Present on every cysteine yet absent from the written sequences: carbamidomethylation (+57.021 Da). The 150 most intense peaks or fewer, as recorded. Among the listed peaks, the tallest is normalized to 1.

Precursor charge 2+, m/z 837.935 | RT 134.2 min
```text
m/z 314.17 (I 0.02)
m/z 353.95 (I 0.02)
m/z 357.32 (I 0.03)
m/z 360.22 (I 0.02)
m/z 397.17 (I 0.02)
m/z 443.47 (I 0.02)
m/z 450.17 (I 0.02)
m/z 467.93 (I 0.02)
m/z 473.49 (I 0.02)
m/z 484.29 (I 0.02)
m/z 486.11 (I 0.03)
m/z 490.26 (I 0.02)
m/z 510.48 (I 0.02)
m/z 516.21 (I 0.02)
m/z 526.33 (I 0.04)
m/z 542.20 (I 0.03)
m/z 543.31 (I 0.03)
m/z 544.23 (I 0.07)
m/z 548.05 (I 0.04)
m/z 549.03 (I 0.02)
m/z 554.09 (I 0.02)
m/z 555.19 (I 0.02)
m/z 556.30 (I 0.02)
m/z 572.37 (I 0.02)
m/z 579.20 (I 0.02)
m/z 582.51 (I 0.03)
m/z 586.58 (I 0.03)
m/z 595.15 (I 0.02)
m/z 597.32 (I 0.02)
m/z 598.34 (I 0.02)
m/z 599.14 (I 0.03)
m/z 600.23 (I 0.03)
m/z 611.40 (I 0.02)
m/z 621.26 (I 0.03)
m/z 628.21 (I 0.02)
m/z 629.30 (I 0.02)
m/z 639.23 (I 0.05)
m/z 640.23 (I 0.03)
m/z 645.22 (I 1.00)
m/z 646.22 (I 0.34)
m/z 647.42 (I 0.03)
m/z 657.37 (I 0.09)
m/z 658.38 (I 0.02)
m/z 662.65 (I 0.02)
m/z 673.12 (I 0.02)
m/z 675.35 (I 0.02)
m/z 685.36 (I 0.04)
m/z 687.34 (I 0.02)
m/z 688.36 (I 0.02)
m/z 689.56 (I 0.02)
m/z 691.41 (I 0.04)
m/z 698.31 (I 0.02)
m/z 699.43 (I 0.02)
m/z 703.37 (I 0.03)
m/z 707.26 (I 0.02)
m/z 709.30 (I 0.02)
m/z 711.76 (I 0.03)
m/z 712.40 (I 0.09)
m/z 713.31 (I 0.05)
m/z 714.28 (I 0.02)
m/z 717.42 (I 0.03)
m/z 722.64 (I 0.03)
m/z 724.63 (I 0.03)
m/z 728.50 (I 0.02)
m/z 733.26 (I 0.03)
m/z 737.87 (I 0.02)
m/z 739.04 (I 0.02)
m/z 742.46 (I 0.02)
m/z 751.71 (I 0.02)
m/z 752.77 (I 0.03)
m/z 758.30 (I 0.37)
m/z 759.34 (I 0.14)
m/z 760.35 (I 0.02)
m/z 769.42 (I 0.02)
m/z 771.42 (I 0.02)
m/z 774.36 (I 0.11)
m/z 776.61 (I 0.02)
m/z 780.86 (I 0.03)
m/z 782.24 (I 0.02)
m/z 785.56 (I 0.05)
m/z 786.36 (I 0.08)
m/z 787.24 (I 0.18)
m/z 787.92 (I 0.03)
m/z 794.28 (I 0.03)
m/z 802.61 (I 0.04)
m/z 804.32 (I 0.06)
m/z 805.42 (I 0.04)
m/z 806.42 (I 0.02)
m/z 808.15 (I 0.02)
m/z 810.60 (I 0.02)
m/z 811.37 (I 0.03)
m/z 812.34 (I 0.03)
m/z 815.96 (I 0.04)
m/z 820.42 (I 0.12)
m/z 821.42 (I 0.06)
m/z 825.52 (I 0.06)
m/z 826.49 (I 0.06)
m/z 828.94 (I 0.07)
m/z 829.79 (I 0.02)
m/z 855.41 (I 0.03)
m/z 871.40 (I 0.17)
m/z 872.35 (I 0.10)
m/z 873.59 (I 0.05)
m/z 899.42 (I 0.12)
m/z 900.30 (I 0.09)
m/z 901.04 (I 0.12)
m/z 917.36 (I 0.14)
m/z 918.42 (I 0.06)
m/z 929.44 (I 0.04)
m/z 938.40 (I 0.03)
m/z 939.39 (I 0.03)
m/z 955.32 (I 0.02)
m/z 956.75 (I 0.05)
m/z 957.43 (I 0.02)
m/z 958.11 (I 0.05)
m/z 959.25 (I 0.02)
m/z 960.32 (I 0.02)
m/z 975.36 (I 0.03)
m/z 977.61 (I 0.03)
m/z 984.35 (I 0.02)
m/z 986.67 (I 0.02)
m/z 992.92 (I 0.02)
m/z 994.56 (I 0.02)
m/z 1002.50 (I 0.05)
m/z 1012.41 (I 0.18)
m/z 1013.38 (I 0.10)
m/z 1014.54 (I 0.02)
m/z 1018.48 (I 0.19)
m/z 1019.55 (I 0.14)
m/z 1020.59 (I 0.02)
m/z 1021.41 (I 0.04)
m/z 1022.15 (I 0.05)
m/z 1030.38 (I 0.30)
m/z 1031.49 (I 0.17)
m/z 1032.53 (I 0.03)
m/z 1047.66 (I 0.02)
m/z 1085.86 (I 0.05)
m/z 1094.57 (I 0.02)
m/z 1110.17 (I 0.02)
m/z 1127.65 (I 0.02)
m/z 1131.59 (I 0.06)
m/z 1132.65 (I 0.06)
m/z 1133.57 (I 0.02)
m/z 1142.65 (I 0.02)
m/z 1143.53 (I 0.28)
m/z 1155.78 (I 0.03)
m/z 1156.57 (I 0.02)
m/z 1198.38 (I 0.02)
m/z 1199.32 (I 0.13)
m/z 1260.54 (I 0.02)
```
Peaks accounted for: 360.22 = y3+ +ANR | 645.22 = y6+ +PGM | 758.30 = y7+ +L | 871.40 = y8+ +L | 1018.48 = y9+ +F | 1131.59 = y10+ +L | 1260.54 = y11+ +E | 544.23 = b5+ | 657.37 = b6+ +L | 804.32 = b7+ +F | 917.36 = b8+ +L | 1030.38 = b9+ +L | 628.21 = y6-NH3+ | 397.17 = b4-H2O+ | 639.23 = b6-H2O+ | 786.36 = b7-H2O+ | 899.42 = b8-H2O+ | 1012.41 = b9-H2O+ | 787.24 = y14++ or b7-NH3+ | 646.22 = y6+ isotope | 658.38 = b6+ isotope | 759.34 = y7+ isotope | 805.42 = b7+ isotope | 872.35 = y8+ isotope | 918.42 = b8+ isotope | 1013.38 = b9-H2O+ isotope | 1019.55 = y9+ isotope | 1031.49 = b9+ isotope
Best hit: TPDTELFLLPGMANR
Est. probability: 99%
Mods: none
Chemical formula: C74H119N19O23S
Cleavages seen: 7 of 14
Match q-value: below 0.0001
Observed mass: 1673.855 Da

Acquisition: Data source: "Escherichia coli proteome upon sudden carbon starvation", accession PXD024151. The biological material was derived from Escherichia coli. Recorded for this sample: material: cells. Digestion: trypsin. Recorded with CID fragmentation (instrument: LTQ Orbitrap Elite). MS2 resolution: low (0.5 m/z tolerance).